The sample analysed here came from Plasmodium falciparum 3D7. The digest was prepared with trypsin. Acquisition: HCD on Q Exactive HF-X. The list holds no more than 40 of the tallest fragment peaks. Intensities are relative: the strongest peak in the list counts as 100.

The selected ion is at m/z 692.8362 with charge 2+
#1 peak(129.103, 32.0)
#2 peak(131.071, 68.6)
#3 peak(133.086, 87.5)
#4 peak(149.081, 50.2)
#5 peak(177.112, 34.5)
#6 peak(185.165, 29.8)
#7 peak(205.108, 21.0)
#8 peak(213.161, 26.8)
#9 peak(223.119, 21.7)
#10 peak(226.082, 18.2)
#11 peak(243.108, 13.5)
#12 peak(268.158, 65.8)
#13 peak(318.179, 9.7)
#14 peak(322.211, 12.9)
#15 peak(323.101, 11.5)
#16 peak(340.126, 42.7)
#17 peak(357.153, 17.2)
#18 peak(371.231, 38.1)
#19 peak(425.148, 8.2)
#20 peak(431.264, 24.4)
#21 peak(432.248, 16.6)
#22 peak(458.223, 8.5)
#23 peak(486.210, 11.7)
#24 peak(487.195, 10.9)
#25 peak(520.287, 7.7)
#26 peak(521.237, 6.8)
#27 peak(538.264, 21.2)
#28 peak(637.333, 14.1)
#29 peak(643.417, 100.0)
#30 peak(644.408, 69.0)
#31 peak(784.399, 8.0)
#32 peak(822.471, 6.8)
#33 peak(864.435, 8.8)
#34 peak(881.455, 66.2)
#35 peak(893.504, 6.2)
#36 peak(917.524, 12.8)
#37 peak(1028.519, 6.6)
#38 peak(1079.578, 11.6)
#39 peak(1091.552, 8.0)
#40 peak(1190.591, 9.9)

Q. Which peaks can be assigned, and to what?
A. 881.46 is y7; 340.13 is b3-NH3; 129.10 is y1-H2O; 538.26 is y4; 226.08 is b2-NH3; 357.15 is b3; 637.33 is y5; 243.11 is b2; 486.21 is b4-H2O; 487.20 is b4-NH3; 864.44 is y7-NH3; 784.40 is y6; 521.24 is y4-NH3; 1028.52 is y8

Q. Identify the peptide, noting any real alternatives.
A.
1. QNNFPFVNNYK (high, 99%)

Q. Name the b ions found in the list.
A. b2 and b3.

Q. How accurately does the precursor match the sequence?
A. The calculated m/z equals 692.8359; accordingly, the error equals +0.5 ppm.

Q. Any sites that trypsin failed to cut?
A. No missed cleavages.

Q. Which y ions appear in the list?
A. y4, y5, y6, y7 and y8.